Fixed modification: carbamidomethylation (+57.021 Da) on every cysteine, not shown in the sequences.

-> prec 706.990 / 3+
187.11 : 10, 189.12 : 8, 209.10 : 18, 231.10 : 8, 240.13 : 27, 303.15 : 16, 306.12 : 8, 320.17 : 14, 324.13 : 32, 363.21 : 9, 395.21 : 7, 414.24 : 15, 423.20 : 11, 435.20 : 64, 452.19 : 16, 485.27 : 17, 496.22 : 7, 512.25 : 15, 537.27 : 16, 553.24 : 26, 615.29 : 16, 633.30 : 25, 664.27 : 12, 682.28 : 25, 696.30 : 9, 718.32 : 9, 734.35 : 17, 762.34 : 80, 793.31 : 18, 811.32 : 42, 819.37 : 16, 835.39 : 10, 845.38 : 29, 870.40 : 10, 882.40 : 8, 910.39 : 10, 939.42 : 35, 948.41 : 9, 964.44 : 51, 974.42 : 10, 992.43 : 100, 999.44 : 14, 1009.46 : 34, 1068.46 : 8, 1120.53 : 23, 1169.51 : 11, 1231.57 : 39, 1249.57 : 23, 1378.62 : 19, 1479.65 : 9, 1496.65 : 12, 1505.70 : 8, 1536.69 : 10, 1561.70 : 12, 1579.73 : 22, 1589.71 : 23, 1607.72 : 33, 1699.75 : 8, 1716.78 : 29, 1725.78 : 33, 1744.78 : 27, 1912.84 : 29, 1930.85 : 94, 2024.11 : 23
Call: YRDPTETEKEETGAHADVA [99%]
Formula: C88H135N25O36
Monoisotopic mass: 2117.9502 Da
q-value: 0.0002
Protein match: Small ribosomal subunit protein uS2 (rps-0, P46769)
Location: 209-227
Observed mass: 2117.948 Da
Fragment ions:
m/z 189.12: y_2
m/z 209.10: AH internal
m/z 231.10: TE internal
m/z 303.15: b_2-NH3
m/z 320.17: b_2
m/z 324.13: HAD internal
m/z 423.20: b_7-H2O²⁺
m/z 435.20: b_3
m/z 512.25: y_5
m/z 615.29: b_5-H2O
m/z 633.30: b_5
m/z 734.35: a_6
m/z 762.34: b_6
m/z 845.38: b_7-H2O
m/z 870.40: y_9
m/z 964.44: a_8
m/z 974.42: b_8-H2O
m/z 992.43: b_8
m/z 999.44: y_10
m/z 1120.53: b_9
m/z 1231.57: b_10-H2O
m/z 1249.57: b_10
m/z 1378.62: b_11
m/z 1479.65: b_12
m/z 1536.69: b_13
m/z 1579.73: a_14
m/z 1589.71: b_14-H2O
m/z 1607.72: b_14
m/z 1716.78: a_15
m/z 1744.78: b_15
m/z 1912.84: b_17-H2O
m/z 1930.85: b_17

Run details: Sample organism: Caenorhabditis elegans. Recorded for this sample: strain: syp-4::ha(ie29); gfp::cosa-1(meIs8); genotype: HA-tagged SYP-4, GFP-tagged COSA-1; material: meiotic nuclei from germline; time: young adult (48 hours after L1); medium: peptone-enriched nematode growth medium with E. coli OP50; treatment: bait: anti-HA antibody (SYP-4::HA); extract: anti-HA immunoprecipitation, in-gel digestion. For digestion, chymotrypsin was used.